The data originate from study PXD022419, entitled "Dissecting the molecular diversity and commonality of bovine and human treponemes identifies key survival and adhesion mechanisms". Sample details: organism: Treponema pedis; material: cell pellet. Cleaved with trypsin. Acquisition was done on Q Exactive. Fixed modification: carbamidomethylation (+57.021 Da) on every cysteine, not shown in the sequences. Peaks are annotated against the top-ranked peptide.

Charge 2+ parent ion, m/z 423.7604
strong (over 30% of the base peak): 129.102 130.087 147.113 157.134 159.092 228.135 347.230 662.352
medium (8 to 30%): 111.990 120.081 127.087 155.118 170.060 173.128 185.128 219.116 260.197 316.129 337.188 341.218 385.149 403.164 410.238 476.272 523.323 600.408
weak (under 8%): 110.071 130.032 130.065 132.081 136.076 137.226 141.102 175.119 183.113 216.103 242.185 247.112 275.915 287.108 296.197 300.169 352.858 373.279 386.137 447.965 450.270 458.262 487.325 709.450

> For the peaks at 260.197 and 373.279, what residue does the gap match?
Delta = 113.082; match: leucine or isoleucine (L/I) (residue mass 113.084).

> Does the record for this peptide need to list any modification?
Yes. To report: oxidation on M1.

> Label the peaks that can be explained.
147.113 y1 | 260.197 y2 | 373.279 y3 | 487.325 y4 | 600.408 y5 | 247.112 b2 | 129.102 y1-H2O | 130.087 y1-NH3 | 242.185 y2-H2O | 183.113 b2-CH4SO | 296.197 b3-CH4SO | 410.238 b4-CH4SO | 523.323 b5-CH4SO | 219.116 a2 | 341.218 internal LNL

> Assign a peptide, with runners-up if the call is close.
M(+15.99)VLNLLK
Confidence: 0.99

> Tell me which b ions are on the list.
b2.

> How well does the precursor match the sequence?
Theoretical m/z 423.7595; mass error +2.1 ppm.